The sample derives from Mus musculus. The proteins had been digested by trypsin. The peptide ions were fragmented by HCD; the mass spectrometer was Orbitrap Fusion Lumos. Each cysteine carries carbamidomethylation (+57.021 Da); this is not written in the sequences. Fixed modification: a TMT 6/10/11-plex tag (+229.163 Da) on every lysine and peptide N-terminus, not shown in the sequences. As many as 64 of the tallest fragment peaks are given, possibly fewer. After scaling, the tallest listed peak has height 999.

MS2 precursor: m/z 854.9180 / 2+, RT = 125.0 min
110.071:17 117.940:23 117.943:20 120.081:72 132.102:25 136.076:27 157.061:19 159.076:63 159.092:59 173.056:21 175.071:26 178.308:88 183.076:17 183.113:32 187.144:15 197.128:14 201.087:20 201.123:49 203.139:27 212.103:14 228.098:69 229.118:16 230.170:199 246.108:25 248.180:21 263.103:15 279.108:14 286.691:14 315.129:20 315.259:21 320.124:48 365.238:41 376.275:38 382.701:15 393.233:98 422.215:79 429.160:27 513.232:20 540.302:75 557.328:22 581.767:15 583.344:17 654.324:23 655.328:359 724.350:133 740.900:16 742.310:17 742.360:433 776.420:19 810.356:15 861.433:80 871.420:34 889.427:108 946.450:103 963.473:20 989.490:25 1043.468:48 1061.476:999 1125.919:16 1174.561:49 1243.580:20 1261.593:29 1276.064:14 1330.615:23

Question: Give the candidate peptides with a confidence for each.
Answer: YFDSFGDLSSASAI (0.99)

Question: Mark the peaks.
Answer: 120.081 (immonium F); 132.102 (y1); 136.076 (immonium Y); 157.061 (int. SS-H2O); 159.076 (int. SA); 173.056 (int. GD); 175.071 (int. SS); 183.113 (int. LS-H2O); 201.123 (int. LS); 203.139 (y2); 228.098 (int. SSA-H2O); 229.118 (int. DL); 230.170 (tag ion); 246.108 (int. SSA); 263.103 (int. FD); 320.124 (int. FGD); 365.238 (a1); 393.233 (b1); 540.302 (b2); 655.328 (b3); 724.350 (b4-H2O); 742.360 (b4); 861.433 (a5); 871.420 (b5-H2O); 889.427 (b5); 946.450 (b6); 1043.468 (b7-H2O); 1061.476 (b7); 1174.561 (b8); 1243.580 (b9-H2O); 1261.593 (b9); 1330.615 (b10-H2O)

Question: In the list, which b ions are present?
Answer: b1, b2, b3, b4, b5, b6, b7, b8 and b9.

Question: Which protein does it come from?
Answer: Hemoglobin subunit beta-2 (Hbb-b2, P02089), residues 42 to 55 (shared; other genes: 5).